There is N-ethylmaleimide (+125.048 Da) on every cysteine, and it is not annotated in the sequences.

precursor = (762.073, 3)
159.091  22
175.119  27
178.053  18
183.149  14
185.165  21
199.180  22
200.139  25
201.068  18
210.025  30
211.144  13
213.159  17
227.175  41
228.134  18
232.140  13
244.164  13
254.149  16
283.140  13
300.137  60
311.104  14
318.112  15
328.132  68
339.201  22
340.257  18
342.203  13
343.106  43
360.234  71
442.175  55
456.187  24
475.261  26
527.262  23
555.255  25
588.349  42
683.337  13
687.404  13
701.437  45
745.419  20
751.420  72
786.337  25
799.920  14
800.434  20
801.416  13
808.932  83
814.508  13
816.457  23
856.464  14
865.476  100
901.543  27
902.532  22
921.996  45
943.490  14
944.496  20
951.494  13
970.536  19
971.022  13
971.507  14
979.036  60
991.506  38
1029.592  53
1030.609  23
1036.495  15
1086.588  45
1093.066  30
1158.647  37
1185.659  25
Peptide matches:
1. VCNLIDSGAKEGASILLDGRK | almost certain, 99%
Chemical formula: C97H166N28O33S; Neutral mass: 2283.197 Da
What each peak is: 865.476 y_17++; 808.932 y_16++; 751.420 y_15++; 360.234 y_3+; 328.132 b_2+; 300.137 a_2+; 979.036 y_19++; 442.175 b_3+; 1029.592 y_10+; 701.437 y_6+; 343.106 internal CN; 588.349 y_5+; 227.175 internal LI; 991.506 b_19++; 1158.647 y_11+; 1093.066 y_20++; 901.543 y_8+; 475.261 y_4+; 200.139 internal AK; 555.255 b_4+; 456.187 internal CNL; 527.262 a_4+; 199.180 internal LI-CO; 228.134 internal NL; 340.257 internal ILL; 856.464 y_17-H2O++; 799.920 y_16-H2O++; 814.508 y_7+; 342.203 internal LID

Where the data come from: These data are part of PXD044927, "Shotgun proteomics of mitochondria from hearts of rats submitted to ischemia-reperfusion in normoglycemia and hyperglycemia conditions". The biological source of the sample is Rattus norvegicus. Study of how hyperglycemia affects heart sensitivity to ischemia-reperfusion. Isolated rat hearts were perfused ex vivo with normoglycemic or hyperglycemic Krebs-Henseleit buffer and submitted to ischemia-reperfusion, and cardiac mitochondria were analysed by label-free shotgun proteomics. The sample: material: cardiac mitochondria; treatment: ex vivo ischemia-reperfusion; medium: hyperglycemic Krebs-Henseleit buffer. The digesting enzyme was trypsin. Spectra were acquired on Q Exactive HF.